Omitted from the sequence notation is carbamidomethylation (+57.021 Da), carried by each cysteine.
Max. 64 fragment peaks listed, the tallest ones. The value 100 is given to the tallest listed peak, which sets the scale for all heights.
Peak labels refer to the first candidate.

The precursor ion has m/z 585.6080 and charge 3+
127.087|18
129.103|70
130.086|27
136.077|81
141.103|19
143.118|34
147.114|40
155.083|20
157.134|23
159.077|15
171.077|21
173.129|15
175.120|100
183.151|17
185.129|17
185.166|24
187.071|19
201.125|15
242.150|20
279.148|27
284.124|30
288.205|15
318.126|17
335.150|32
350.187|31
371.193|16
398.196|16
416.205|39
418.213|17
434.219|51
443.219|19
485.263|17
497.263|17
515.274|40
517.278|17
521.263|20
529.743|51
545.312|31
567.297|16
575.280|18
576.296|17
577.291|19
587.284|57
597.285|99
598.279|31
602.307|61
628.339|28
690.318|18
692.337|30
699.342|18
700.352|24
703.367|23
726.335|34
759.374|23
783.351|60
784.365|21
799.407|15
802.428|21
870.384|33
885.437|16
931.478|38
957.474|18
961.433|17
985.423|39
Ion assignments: [(175.120, "y1 +R"), (335.150, "y2 +C"), (434.219, "y3 +V"), (597.285, "y4 +Y"), (726.335, "y5 +E"), (783.351, "y6 +G"), (870.384, "y7 +S"), (985.423, "y8 +D"), (279.148, "b2 +(fo)-LH"), (416.205, "b3 +H"), (515.274, "b4 +V"), (602.307, "b5 +S"), (350.187, "b6^2 +P"), (885.437, "b8 +AD"), (443.219, "b8^2"), (318.126, "y2-17"), (398.196, "b3-18"), (497.263, "b4-18"), (159.077, "internal AD-28"), (187.071, "internal AD"), (284.124, "internal PAD"), (136.077, "Y immonium")]
Proposed peptide: (fo)-LHHVSPADSGEYVCR
How sure: probable
Formula: C74H111N23O25S
Cleavages seen: 13 of 14
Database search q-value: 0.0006
From protein: Basement membrane-specific heparan sulfate proteoglycan core protein (HSPG2, P98160)
Protein's organism: Homo sapiens
Precursor neutral mass: 1753.802 Da
Order taken from the database: L1-H2

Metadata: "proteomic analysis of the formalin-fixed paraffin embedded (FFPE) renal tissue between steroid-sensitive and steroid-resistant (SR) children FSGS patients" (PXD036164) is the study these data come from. Species: Homo sapiens. Conditions of this sample: material: kidney biopsy, formalin-fixed paraffin-embedded; clinical group: focal segmental glomerulosclerosis (children). Digestion protease: trypsin. These are HCD spectra acquired on Q Exactive HF.